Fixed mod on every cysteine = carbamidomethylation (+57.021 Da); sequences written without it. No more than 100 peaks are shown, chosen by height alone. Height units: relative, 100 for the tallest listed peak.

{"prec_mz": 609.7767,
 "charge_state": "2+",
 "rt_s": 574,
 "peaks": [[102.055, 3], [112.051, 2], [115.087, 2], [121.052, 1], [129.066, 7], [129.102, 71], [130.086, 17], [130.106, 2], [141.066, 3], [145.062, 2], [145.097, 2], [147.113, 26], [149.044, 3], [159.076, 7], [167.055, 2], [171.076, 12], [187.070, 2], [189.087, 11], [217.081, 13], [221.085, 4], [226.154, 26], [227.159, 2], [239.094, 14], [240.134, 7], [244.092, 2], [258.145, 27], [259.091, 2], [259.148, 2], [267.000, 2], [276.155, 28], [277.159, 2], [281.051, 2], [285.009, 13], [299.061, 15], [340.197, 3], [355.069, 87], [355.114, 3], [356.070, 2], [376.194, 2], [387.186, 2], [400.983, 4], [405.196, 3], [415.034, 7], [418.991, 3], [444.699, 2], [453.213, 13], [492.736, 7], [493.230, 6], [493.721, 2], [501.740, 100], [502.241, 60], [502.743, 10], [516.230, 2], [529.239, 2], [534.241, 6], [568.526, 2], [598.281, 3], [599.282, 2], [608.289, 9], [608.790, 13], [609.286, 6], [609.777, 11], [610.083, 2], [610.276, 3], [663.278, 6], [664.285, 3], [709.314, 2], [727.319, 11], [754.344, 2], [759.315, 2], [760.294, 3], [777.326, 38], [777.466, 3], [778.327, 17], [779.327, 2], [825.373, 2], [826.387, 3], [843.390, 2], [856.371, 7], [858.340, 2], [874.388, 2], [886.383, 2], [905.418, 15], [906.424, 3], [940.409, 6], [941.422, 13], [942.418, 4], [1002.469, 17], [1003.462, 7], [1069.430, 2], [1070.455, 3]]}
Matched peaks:
m/z 102.055: immonium E
m/z 129.102: y(1)-H2O
m/z 130.086: y(1)-NH3
m/z 130.106: y(1)-H2O 13C
m/z 147.113: y(1)
m/z 189.087: a(2)
m/z 217.081: b(2)
m/z 226.154: internal-PK
m/z 227.159: internal-PK 13C
m/z 244.092: internal-NE
m/z 258.145: y(2)-H2O
m/z 259.091: internal-EE
m/z 259.148: y(2)-H2O 13C
m/z 276.155: y(2)
m/z 277.159: y(2) 13C
m/z 340.197: internal-PKN
m/z 387.186: y(3)-H2O
m/z 405.196: y(3)
m/z 444.699: y(7)-NH3²⁺
m/z 453.213: y(7)²⁺
m/z 492.736: y(8)-H2O²⁺
m/z 493.230: y(8)-NH3²⁺
m/z 501.740: y(8)²⁺
m/z 502.241: y(8)²⁺ 13C
m/z 502.743: y(8)²⁺ 13C2
m/z 516.230: y(4)-H2O
m/z 534.241: y(4)
m/z 598.281: internal-PKNEE
m/z 599.282: internal-PKNEE 13C
m/z 609.777: parent²⁺
m/z 610.276: parent²⁺ 13C
m/z 663.278: y(5)
m/z 664.285: y(5) 13C
m/z 727.319: internal-PKNEEE
m/z 759.315: y(6)-H2O
m/z 760.294: y(6)-NH3
m/z 777.326: y(6)
m/z 778.327: y(6) 13C
m/z 779.327: y(6) 13C2
m/z 905.418: y(7)
m/z 906.424: y(7) 13C
m/z 1002.469: y(8)
Hits: {"TDPKNEEEEK": "99%"}
Molecular formula: C49H79N13O23
Calculated mass: 1217.5412 Da
Error: -1.9 ppm
Intensity explained: 66%
Cleavages seen: 8 of 9
Organism: Homo sapiens
Observed mass: 1217.539 Da
Stretches of unproven order: T1-D2

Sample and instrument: The sample comes from Homo sapiens. Sample conditions: run type: fraction series; strain: HCCLM3; material: cells; health: hepatocellular carcinoma; method: Q Exactive, data-dependent LC-MS/MS. Peptide fragmentation: HCD.